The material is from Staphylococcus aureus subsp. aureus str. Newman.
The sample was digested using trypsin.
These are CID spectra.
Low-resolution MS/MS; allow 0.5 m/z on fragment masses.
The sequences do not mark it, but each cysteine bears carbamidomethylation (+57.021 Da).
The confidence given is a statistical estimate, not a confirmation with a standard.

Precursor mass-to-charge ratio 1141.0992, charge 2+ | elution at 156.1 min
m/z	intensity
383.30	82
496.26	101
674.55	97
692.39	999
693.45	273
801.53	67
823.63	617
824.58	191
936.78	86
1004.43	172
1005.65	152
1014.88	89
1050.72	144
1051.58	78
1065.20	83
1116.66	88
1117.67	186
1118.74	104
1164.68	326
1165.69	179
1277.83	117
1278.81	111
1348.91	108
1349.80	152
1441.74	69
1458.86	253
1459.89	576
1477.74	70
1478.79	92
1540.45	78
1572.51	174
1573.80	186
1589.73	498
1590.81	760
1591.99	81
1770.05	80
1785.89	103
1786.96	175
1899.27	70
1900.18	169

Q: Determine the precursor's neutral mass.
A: Using (m/z − 1.00728) × 2, the mass is 2280.184 Da.

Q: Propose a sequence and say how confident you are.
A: DALEVFEEAINNIMPVLEVK[+8.0142]
Probability: 99%
Other candidates: none found

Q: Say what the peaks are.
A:
692.39 y_6
823.63 y_7
1459.89 y_13-H2O
1589.73 b_14
1164.68 y_10
693.45 y_6 isotope
1458.86 b_13
824.58 y_7 isotope
1117.67 b_10
1165.69 y_10 isotope
1004.43 b_9
1050.72 y_9
1277.83 y_11
1278.81 y_11 isotope
1348.91 y_12
1118.74 b_10 isotope
1785.89 b_16
496.26 y_4
674.55 y_6-H2O
936.78 y_8
383.30 y_3
1051.58 y_9 isotope
1477.74 y_13
1899.27 b_17
1441.74 b_13-NH3

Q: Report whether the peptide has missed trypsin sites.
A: No missed sites.

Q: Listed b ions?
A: b9, b10, b13, b14, b16 and b17.

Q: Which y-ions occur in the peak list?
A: y3, y4, y6, y7, y8, y9, y10, y11, y12 and y13.